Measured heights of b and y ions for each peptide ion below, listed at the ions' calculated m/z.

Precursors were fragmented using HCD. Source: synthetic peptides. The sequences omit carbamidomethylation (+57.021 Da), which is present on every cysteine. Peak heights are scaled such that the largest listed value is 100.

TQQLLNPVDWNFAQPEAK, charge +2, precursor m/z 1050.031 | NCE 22
> 147.113/3 y1
> 218.150/7 y2
> 230.114/8 b2
> 358.172/17 b3
> 444.245/100 y4
> 471.256/32 b4
> 572.304/11 y5
> 584.340/36 b5
> 643.341/11 y6
> 698.383/43 b6
> 790.409/8 y7
> 795.436/2 b7
> 894.504/6 b8
> 904.452/12 y8
> 935.478/11 y16 2+
> 1009.531/6 b9
> 1090.532/9 y9
> 1195.611/5 b10
> 1205.559/14 y10
> 1309.654/2 b11
> 1401.680/80 y12
> 1456.722/5 b12
> 1515.723/47 y13
> 1527.759/4 b13
> 1628.807/14 y14
> 1655.818/21 b14
> 1741.891/3 y15
> 1881.913/2 b16

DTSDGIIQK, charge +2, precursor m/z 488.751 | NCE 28
> 147.113/14 y1
> 217.082/31 b2
> 275.171/17 y2
> 304.114/1 b3
> 380.714/2 y7 2+
> 388.255/20 y3
> 419.141/1 b4
> 431.237/2 y8 2+
> 476.162/3 b5
> 501.340/3 y4
> 558.361/29 y5
> 589.246/3 b6
> 673.388/29 y6
> 702.330/1 b7
> 760.420/100 y7
> 861.468/1 y8

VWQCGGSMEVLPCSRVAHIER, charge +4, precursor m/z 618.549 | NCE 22
> 175.119/4 y1
> 286.155/25 b2
> 408.880/10 y10 3+
> 414.214/6 b3
> 417.246/5 y3
> 446.575/6 y11 3+
> 479.598/2 y12 3+
> 522.612/3 y13 3+
> 554.305/3 y4
> 564.291/2 y9 2+
> 566.292/49 y14 3+
> 574.244/4 b4
> 595.303/7 y15 3+
> 612.817/100 y10 2+
> 614.310/21 y16 3+
> 633.317/11 y17 3+
> 669.359/24 y11 2+
> 686.661/17 y18 3+
> 718.893/25 y12 2+
> 723.345/15 b19 3+
> 729.347/32 y19 3+
> 775.319/3 b7
> 783.414/16 y13 2+
> 791.373/3 y20 3+
> 848.935/8 y14 2+
> 1035.402/5 b9
> 1134.471/5 b10

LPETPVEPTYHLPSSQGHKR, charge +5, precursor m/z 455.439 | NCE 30
> 175.119/22 y1
> 211.144/19 b2
> 220.640/3 y3 2+
> 249.151/5 y4 2+
> 299.495/13 y8 3+
> 303.214/9 y2
> 340.187/10 b3
> 356.696/8 y6 2+
> 382.876/15 y10 3+
> 400.212/11 y7 2+
> 437.230/20 y11 3+
> 440.273/7 y3
> 441.234/69 b4
> 448.738/100 y8 2+
> 470.913/19 y12 3+
> 497.294/37 y4
> 503.264/98 y13 3+
> 505.281/28 y9 2+
> 538.287/33 b5
> 573.810/26 y10 2+
> 625.353/14 y5
> 637.356/52 b6
> 655.342/25 y11 2+
> 705.865/12 y12 2+
> 712.385/14 y6
> 754.392/4 y13 2+
> 766.398/6 b7
> 799.417/16 y7
> 896.470/60 y8
> 1009.554/7 y9

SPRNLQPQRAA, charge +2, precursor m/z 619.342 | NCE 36
> 527.299/12 y9 2+
> 539.299/41 b9 2+
> 542.305/56 y5
> 670.363/30 y6
> 696.379/100 b6
> 783.447/21 y7
> 897.490/52 y8
> 921.490/19 b8

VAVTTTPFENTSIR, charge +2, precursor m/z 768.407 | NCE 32
> 171.113/27 b2
> 175.119/6 y1
> 270.181/10 b3
> 288.203/2 y2
> 371.229/8 b4
> 375.235/2 y3
> 472.277/2 b5
> 476.283/2 y4
> 482.248/12 y8 2+
> 532.772/4 y9 2+
> 590.326/6 y5
> 719.368/5 y6
> 866.437/5 y7
> 963.489/100 y8
> 1064.537/26 y9
> 1165.585/22 y10
> 1248.611/1 b12
> 1266.632/24 y11
> 1365.701/4 y12

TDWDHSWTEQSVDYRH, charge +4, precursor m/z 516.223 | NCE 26
> 156.077/39 y1
> 217.082/54 b2
> 238.124/23 y3 2+
> 295.638/10 y4 2+
> 312.178/5 y2
> 328.127/3 b5 2+
> 345.172/12 y5 2+
> 371.643/2 b6 2+
> 378.844/2 y9 3+
> 388.688/14 y6 2+
> 403.161/2 b3
> 452.717/13 y7 2+
> 464.683/3 b7 2+
> 475.241/30 y3
> 515.207/4 b8 2+
> 515.567/6 y12 3+
> 517.239/10 y8 2+
> 518.188/1 b4
> 553.910/14 y13 3+
> 567.762/20 y9 2+
> 579.728/10 b9 2+
> 590.268/85 y4
> 615.936/100 y14 3+
> 643.757/6 b10 2+
> 654.279/56 y15 3+
> 660.802/4 y10 2+
> 687.273/5 b11 2+
> 689.337/26 y5
> 704.318/10 y11 2+
> 742.279/2 b6
> 772.847/5 y12 2+
> 776.369/32 y6
> 830.361/4 y13 2+
> 904.427/9 y7
> 928.358/6 b7
> 1029.406/3 b8
> 1033.470/1 y8
> 1158.449/3 b9

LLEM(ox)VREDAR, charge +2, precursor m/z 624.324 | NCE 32
> 175.119/7 y1
> 227.175/4 b2
> 246.156/100 y2
> 356.218/1 b3
> 361.183/2 y3
> 373.201/1 y6 2+
> 446.719/2 y7 2+
> 490.226/1 y4
> 503.253/1 b4
> 511.240/1 y8 2+
> 567.782/1 y9 2+
> 1002.492/26 b8
> 1073.530/1 b9

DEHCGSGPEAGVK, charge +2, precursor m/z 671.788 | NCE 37
> 147.113/53 y1
> 245.077/4 b2
> 246.181/16 y2
> 303.203/37 y3
> 374.240/55 y4
> 382.136/79 b3
> 420.651/5 b8 2+
> 485.172/8 b9 2+
> 503.282/3 y5
> 520.691/3 b10 2+
> 542.166/21 b4
> 549.201/3 b11 2+
> 549.753/72 y11 2+
> 599.188/10 b5
> 600.335/20 y6
> 614.275/6 y12 2+
> 657.357/29 y7
> 686.220/12 b6
> 743.241/22 b7
> 744.389/19 y8
> 801.410/93 y9
> 840.294/2 b8
> 961.441/100 y10
> 969.337/21 b9
> 1040.374/9 b10
> 1097.395/33 b11
> 1196.464/5 b12